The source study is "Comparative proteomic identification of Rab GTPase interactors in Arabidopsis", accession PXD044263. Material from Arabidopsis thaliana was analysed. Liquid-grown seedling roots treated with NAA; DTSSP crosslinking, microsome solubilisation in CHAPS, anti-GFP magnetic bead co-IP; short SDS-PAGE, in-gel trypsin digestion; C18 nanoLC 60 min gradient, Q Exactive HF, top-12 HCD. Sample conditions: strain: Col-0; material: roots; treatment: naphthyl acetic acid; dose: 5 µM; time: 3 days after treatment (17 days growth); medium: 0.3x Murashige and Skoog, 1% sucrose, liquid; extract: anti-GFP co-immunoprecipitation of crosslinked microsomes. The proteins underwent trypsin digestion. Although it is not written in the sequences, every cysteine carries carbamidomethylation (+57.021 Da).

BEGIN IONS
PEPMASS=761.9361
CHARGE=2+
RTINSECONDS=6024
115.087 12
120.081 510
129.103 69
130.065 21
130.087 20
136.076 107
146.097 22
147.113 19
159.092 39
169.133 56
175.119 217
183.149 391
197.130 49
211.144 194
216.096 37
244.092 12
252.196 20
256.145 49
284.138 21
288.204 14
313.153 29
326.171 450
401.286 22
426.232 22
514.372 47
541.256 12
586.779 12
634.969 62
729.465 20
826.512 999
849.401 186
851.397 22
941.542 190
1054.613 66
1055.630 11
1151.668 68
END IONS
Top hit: [-17.0265]-QIFPLDPSQILLR
Chance of being right: 0.99
Calculated monoisotopic mass: 1521.8555 Da | Mass error: +1.4 ppm | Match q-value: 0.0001 | Protein match: Probable phospholipid-transporting ATPase 4 (ALA4, Q9LNQ4) | Protein positions: 249-261 | Observed mass: 1521.858 Da | Order taken from the database: Q1-F3, S8-Q9
Interpreted peaks:
175.119: y1 +R
288.204: y2 +L
401.286: y3 +L
514.372: y4 +I
729.465: y6 +SQ
826.512: y7 +P
941.542: y8 +D
1054.613: y9 +L
1151.668: y10 +P
197.130: a2
183.149: PL-CO internal
211.144: PL internal
216.096: SQ internal
313.153: PSQ internal
326.171: PLD internal
426.232: PSQI internal
120.081: immonium F